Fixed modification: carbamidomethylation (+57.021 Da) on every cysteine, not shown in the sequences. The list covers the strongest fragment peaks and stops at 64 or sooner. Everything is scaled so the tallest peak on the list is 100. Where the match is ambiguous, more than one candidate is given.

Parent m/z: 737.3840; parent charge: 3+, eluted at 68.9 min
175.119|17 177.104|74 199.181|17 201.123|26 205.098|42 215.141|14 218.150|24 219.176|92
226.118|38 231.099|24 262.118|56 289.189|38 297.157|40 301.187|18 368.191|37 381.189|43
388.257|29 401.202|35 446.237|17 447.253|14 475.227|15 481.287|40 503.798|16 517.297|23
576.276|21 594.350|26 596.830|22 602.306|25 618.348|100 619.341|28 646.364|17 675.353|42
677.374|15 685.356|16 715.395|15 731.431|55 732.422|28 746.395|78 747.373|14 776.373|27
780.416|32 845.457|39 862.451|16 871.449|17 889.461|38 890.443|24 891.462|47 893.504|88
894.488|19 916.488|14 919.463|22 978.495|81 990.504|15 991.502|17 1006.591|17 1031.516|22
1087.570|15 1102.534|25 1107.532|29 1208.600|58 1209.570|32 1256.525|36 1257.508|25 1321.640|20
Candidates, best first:
#1 GFGFPQAALITESCITEVAAK, probability 0.99
Modified residues: only the fixed ones | Molecular formula: C99H156N24O31S | Theoretical neutral mass: 2209.1089 Da | Error: +9.6 ppm | Share of listed intensity explained: 48% | Bond coverage: 14 of 20 | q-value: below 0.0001 | Neutral mass: 2209.130 Da | Residues whose order the peaks leave open: G1-F2, F4-A8, A20-K21
Fragment annotation:
m/z 177.104: a2
m/z 201.123: y2-NH3
m/z 205.098: b2
m/z 215.141: internal IT
m/z 218.150: y2
m/z 226.118: internal PQ
m/z 231.099: internal TE
m/z 262.118: b3
m/z 289.189: y3
m/z 297.157: internal PQA
m/z 368.191: internal PQAA
m/z 388.257: y4
m/z 401.202: internal TEVA
m/z 446.237: y8++
m/z 517.297: y5
m/z 618.348: y6
m/z 731.431: y7
m/z 776.373: b8
m/z 780.416: y15-NH3++
m/z 871.449: b9-H2O
m/z 889.461: b9
m/z 891.462: y8
m/z 978.495: y9
m/z 1107.532: y10
m/z 1208.600: y11

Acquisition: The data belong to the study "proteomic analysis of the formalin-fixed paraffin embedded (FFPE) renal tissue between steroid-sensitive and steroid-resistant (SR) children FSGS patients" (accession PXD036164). organism=Homo sapiens. Sample conditions: material: kidney biopsy, formalin-fixed paraffin-embedded; clinical group: focal segmental glomerulosclerosis (children). Proteolysis: trypsin. The instrument in this experiment was Q Exactive HF; ions were fragmented by HCD.